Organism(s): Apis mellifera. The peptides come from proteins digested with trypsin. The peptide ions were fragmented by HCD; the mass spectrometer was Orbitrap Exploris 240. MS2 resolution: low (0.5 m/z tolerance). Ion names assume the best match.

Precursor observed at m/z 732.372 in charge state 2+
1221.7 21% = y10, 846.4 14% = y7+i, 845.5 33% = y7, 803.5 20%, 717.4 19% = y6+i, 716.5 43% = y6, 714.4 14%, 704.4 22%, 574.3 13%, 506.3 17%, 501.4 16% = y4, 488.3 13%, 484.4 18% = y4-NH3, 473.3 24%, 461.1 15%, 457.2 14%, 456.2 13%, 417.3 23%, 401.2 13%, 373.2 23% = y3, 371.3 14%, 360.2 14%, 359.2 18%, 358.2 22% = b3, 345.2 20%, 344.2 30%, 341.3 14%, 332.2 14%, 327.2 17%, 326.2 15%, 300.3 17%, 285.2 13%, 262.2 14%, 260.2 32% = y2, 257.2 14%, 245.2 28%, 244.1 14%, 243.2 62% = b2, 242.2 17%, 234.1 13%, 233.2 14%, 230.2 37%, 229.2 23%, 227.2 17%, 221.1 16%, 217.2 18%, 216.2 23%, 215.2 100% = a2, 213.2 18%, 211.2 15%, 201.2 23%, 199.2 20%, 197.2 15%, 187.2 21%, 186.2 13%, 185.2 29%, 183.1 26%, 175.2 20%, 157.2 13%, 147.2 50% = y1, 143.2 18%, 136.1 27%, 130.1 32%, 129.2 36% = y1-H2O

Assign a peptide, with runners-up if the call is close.
IEDNFESQQIIK, probability 99%

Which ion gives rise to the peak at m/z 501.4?
The ion observed at m/z 501.4 is y4. It represents the last 4 residues (QIIK), charge 1+.

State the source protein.
Sarcolemmal membrane-associated protein (413046, A0A7M7GAM3), residues 682 to 693.